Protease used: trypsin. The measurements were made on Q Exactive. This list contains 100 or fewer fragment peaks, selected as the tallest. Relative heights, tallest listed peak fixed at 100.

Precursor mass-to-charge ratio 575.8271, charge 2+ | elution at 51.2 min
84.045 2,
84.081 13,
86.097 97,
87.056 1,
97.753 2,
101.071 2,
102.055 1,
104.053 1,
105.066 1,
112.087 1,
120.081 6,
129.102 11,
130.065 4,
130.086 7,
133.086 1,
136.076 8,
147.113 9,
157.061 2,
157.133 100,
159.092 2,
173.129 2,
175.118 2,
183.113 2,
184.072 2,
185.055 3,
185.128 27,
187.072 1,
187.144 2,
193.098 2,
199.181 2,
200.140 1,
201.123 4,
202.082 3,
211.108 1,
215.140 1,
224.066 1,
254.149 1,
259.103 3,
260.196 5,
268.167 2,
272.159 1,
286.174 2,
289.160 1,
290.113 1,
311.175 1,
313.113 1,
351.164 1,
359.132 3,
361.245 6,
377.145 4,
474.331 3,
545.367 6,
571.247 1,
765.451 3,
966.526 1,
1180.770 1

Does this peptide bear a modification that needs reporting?
None.

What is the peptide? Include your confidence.
ALSNGYALTLK
Confidence: confident

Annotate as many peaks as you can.
147.113 [y1], 260.196 [y2], 361.245 [y3], 474.331 [y4], 545.367 [y5], 765.451 [y7], 966.526 [y9], 185.128 [b2], 272.159 [b3], 129.102 [y1-H2O], 130.086 [y1-NH3], 254.149 [b3-H2O], 157.133 [a2], 173.129 [LS-CO internal], 183.113 [LS-H2O internal], 184.072 [SN-H2O internal], 187.144 [LT-CO internal], 201.123 [LS internal], 202.082 [SN internal], 215.140 [LT internal], 259.103 [SNG internal], 268.167 [ALT-H2O internal], 286.174 [ALT internal], 84.081 [Imm-K-NH3], 86.097 [Imm-L/I], 87.056 [Imm-N], 136.076 [Imm-Y]